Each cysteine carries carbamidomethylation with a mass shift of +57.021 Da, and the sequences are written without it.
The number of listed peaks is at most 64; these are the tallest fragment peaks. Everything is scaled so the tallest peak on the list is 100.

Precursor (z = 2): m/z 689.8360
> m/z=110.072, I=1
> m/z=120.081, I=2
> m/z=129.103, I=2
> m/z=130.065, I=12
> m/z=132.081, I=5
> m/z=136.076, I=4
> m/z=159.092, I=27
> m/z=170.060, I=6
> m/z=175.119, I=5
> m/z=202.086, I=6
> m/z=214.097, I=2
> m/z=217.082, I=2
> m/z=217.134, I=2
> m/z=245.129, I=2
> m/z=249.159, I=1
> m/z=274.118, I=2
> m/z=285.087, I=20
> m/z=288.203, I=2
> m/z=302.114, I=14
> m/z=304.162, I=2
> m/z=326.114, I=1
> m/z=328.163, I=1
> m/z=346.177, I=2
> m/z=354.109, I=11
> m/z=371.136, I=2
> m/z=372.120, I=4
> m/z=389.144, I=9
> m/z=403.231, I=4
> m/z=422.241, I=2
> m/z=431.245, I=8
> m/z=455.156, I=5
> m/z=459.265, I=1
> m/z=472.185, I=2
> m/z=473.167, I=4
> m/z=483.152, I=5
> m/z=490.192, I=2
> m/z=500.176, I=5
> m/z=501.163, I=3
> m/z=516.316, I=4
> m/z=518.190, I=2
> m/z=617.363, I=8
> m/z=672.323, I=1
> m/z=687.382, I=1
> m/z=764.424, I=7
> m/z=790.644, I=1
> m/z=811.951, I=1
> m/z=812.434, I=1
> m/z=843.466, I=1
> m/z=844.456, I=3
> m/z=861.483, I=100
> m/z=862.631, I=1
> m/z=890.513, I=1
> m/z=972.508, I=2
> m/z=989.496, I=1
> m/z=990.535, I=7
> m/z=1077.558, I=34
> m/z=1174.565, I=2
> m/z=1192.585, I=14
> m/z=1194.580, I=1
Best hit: WDSEPFTLVER
Conf.: 99%
PTMs: none; Calculated mass: 1377.6565 Da; Error: +0.7 ppm; Backbone bonds with an ion: 10 of 10; Species: Homo sapiens; Measured neutral mass: 1377.657 Da; Residues the ladder does not order: none
Peak annotations: {"120.081": "imm. F", "159.092": "imm. W", "175.119": "y1", "217.082": "SE internal", "217.134": "PF-CO internal", "245.129": "PF internal", "274.118": "a2", "302.114": "b2", "304.162": "y2", "328.163": "PFT-H2O internal", "346.177": "PFT internal", "371.136": "b3-H2O", "389.144": "b3", "403.231": "y3", "422.241": "y7-H2O^2", "431.245": "y7^2", "490.192": "a4", "500.176": "b4-H2O", "516.316": "y4", "518.190": "b4", "617.363": "y5", "764.424": "y6", "843.466": "y7-H2O", "844.456": "y7-NH3", "861.483": "y7", "972.508": "y8-H2O", "990.535": "y8", "1077.558": "y9", "1174.565": "y10-H2O", "1192.585": "y10"}

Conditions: The biological material was derived from Homo sapiens. The technique used to fragment the peptides was HCD.